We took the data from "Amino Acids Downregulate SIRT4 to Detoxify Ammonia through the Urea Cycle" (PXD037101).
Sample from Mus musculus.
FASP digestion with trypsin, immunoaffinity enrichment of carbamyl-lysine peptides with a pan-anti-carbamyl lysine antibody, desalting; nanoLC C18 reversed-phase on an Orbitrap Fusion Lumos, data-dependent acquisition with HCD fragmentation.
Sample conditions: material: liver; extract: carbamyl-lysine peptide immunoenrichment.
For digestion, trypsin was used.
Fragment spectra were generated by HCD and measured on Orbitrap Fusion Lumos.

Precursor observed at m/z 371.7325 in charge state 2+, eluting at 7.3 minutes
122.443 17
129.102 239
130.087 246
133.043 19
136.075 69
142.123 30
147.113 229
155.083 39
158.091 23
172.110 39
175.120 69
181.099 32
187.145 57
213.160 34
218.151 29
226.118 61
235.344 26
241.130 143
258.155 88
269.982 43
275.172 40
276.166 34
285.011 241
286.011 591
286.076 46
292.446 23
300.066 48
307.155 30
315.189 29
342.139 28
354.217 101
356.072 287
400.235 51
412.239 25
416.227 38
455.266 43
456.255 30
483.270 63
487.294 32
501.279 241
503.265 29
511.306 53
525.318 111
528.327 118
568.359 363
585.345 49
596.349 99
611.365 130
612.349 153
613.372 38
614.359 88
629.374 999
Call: ITRPGAK
Reliability: 0.98
Modifications: none | Calculated mass: 741.4497 Da | Share of listed intensity explained: 54% | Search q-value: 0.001 | From protein: DnaJ homolog subfamily B member 11 (Dnajb11, Q99KV1) | Organism: Mus musculus | Measured neutral mass: 741.450 Da
Identified fragments: y1-H2O at 129.102, y1-NH3 at 130.087, y1 at 147.113, internal-PG at 155.083, a2 at 187.145, y2 at 218.151, internal-PGA at 226.118, internal-TR at 258.155, y3 at 275.172, y6²⁺ at 315.189, b3-NH3 at 354.217, b5 at 525.318, y5 at 528.327, a6 at 568.359, b6 at 596.349, y6-H2O at 611.365, y6-NH3 at 612.349, y6 at 629.374